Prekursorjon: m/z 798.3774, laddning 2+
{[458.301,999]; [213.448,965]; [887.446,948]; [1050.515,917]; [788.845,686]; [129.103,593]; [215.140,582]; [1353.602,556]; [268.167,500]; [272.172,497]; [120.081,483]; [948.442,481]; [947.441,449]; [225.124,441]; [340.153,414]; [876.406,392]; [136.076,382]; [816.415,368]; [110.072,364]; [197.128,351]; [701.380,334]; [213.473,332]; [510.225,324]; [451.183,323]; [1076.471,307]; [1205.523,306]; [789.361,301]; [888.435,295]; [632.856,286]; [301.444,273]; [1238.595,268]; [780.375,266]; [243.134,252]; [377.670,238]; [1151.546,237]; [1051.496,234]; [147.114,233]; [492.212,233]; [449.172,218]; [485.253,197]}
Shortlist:
1. ELDSTYADQDPTLK, probability 0.99
Mass error: +2.5 ppm
Bonds covered: 9 of 13
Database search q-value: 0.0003
Order not shown by the fragments: E1-L2, Q9-D10, P11-L13
What each peak is: y1 at 147.114, y4 at 458.301, y6 at 701.380, y7 at 816.415, y8 at 887.446, y9 at 1050.515, y10 at 1151.546, y11 at 1238.595, y12 at 1353.602, b2 at 243.134, y1-H2O at 129.103, b2-H2O at 225.124, b3-H2O at 340.153, a2 at 215.140, parent-H2O 2+ at 789.361, internal TYAD at 451.183, immonium Y at 136.076

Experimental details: Sample organism: Danio rerio. Experimental condition: material: gastrointestinal tract. Proteins were proteolysed with trypsin. The measurements used Q Exactive HF as the mass spectrometer and HCD for fragmentation.